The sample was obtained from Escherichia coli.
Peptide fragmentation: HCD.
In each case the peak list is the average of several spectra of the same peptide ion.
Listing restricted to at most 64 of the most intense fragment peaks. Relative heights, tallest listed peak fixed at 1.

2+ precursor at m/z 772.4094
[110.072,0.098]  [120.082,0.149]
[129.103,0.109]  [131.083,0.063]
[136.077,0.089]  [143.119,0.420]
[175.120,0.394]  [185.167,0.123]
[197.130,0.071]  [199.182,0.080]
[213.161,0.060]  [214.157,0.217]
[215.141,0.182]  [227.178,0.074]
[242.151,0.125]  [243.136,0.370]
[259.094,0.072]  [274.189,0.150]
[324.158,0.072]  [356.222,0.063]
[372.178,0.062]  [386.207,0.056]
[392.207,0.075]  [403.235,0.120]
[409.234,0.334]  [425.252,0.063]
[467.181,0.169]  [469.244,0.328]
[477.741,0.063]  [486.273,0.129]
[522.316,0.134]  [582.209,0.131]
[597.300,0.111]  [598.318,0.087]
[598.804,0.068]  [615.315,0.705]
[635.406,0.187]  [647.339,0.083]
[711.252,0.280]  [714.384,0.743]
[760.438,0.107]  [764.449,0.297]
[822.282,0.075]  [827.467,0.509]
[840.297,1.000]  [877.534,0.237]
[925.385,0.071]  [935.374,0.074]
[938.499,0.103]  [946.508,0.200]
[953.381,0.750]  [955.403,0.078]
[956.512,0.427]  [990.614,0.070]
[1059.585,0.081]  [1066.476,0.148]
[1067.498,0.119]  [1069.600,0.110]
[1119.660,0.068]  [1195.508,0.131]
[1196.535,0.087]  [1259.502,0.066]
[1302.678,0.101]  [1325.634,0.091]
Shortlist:
* (+57.02)-LADQLWLTIEER, probability 0.99
Modified residues: carbamidomethylation on the N-terminus
Calculated mass: 1542.8042 Da
Cleavages seen: 6 of 11
Taxon: Escherichia coli
Residues the ladder does not order: L1-A2, D3-Q4, T8-E11
Peak assignments: {"a1": 143.119, "y1": 175.120, "a2": 214.157, "y7": 946.508, "b2": 242.151, "y6": 760.438, "y10": 1302.678, "b5": 598.318, "y5": 647.339, "y8": 1059.585}